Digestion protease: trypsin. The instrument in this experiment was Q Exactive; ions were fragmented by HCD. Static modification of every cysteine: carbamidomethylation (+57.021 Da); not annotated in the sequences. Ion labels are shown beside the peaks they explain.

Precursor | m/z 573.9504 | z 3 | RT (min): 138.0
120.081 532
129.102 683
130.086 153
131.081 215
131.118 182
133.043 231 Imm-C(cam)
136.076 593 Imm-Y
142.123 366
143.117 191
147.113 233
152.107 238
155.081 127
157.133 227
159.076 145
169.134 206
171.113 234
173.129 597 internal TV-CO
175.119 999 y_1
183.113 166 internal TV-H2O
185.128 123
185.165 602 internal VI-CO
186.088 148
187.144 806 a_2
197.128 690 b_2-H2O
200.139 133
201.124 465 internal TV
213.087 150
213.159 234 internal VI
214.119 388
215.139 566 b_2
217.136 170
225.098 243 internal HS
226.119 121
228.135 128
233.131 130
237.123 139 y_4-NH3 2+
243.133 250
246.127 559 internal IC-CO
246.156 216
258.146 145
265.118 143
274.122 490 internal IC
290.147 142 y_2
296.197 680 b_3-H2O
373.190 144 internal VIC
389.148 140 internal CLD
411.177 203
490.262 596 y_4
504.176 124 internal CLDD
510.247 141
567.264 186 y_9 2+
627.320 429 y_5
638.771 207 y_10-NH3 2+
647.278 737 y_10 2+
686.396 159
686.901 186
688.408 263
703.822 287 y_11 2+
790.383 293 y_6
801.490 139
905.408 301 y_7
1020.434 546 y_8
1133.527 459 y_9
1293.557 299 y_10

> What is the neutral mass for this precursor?
1718.829 Da = 3 × (m/z − 1.00728).

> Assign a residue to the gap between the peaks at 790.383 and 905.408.
The interval measures 115.025 and matches aspartate (D), residue mass 115.027.

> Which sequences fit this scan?
LTVICLDDYHSLDR
Confidence: very strong

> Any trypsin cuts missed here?
None were missed.

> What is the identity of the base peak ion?
That's y_1 at m/z 175.119, in other words the last residue (R), charge 1+.

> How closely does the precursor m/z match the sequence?
The mass error is -0.2 ppm, as the calculated m/z is 573.9505.

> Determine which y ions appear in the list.
y1, y2, y4, y5, y6, y7, y8, y9, y10 and y11.